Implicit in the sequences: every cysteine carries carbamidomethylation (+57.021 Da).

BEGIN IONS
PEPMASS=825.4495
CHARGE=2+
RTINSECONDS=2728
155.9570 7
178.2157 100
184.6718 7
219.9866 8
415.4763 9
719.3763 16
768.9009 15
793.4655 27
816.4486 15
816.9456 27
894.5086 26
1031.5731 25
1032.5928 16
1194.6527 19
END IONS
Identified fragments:
m/z 793.4655: y(6)
m/z 816.9456: p-NH3(2+)
m/z 894.5086: y(7)
m/z 1031.5731: y(8)
m/z 1194.6527: y(9)
m/z 719.3763: y(11)(2+)
m/z 816.4486: p-H2O(2+)
m/z 768.9009: y(12)(2+)
Proposed peptide: IVGWYHTGPK[GG]LHK (prob. 85%); or IVGWYHTGPKLHK[GG] (prob. 15%)
Mods: a diglycine remnant of ubiquitin on K10; Molecular formula: C78H116N22O18; Calculated mass: 1648.8838 Da; Error: +0.4 ppm; Explained intensity: 54%; Bonds covered: 6 of 12; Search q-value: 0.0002; Source protein: 26S proteasome non-ATPase regulatory subunit 7 (PSMD7, P51665); Location: 91-103; Taxon: Homo sapiens; Measured neutral mass: 1648.884 Da; Stretches of unproven order: G3-W4, G8-K13

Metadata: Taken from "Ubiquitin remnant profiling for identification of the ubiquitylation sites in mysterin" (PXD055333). The sample derives from Homo sapiens. The sample: strain: HEK293T; material: cells; genotype: mysterin ATPase mutant (K2426A/K2775A) overexpression; extract: K-ε-GG ubiquitin remnant peptide enrichment. Proteins were subjected to digestion with trypsin. The spectra come from Orbitrap Fusion Lumos, and fragmentation was by HCD.